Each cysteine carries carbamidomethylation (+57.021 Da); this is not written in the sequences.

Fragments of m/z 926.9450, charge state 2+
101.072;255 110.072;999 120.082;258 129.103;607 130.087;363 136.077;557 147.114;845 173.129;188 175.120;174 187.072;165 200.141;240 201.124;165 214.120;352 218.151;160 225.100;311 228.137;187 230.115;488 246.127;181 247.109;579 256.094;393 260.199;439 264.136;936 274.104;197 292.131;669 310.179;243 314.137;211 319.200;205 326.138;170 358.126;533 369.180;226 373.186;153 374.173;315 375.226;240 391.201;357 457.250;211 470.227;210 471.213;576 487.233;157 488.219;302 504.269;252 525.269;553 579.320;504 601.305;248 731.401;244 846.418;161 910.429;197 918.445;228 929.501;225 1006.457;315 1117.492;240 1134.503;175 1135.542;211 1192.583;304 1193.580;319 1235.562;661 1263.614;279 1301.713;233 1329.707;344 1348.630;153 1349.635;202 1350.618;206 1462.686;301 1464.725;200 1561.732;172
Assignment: QYVNLTQCDNLEDLK - very high
Chemical formula: C78H125N21O29S
Calculated monoisotopic mass: 1851.8673 Da
Bonds covered: 12 of 14
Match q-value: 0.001
Protein: V-type proton ATPase subunit (VMA6, A0A1D8PKX3)
Location: 29-43
Taxon: Candida albicans
Precursor neutral mass: 1851.875 Da
Residues the ladder does not order: Q1-Y2, N10-L11
Labelled peaks:
101.072	a1
129.103	y1-18
130.087	y1-17
136.077	imm Y
147.114	y1
200.141	internal-NL-28
214.120	internal-VN
228.137	internal-NL
230.115	internal-TQ
260.199	y2
264.136	a2
292.131	b2
373.186	b3-18
374.173	b3-17
375.226	y3
391.201	b3
487.233	b4-18
488.219	b4-17
504.269	y4
601.305	b5-17
731.401	y6
846.418	y7
918.445	precursor-17^2+
1006.457	y8
1117.492	y9-17
1134.503	y9
1235.562	y10
1348.630	y11
1349.635	b11
1462.686	y12

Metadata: The material is from Candida albicans. Sample details: material: isolated mitochondria; extract: FASP trypsin digest. Proteins were cut into peptides with trypsin. Acquired on LTQ Orbitrap Elite with HCD.